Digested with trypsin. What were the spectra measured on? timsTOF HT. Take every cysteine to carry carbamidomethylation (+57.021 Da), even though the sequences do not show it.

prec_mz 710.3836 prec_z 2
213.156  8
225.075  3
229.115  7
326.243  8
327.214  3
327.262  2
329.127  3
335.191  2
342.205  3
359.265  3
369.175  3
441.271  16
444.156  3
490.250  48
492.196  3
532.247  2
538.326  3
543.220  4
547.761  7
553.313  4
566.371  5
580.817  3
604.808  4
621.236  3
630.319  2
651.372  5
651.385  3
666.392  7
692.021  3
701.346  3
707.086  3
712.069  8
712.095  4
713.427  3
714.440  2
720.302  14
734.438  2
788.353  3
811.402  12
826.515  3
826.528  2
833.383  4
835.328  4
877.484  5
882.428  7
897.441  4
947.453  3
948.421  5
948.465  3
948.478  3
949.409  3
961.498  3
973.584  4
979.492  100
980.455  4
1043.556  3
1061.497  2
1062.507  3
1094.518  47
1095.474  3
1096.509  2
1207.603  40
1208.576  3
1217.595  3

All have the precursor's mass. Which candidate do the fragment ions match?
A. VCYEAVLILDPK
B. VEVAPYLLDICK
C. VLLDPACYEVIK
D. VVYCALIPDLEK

Candidate C.

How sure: almost certain
Assignments:
mz,ion
326.24,b3
329.13,PAC internal
342.21,LLD internal
359.27,y3
441.27,b4
444.16,DPAC internal
490.25,y8++
538.33,b5
547.76,y9++
621.24,PACYE internal
651.37,y5
720.30,PACYEV internal
811.40,y6
979.49,y8
1061.50,b9
1094.52,y9
1207.60,y10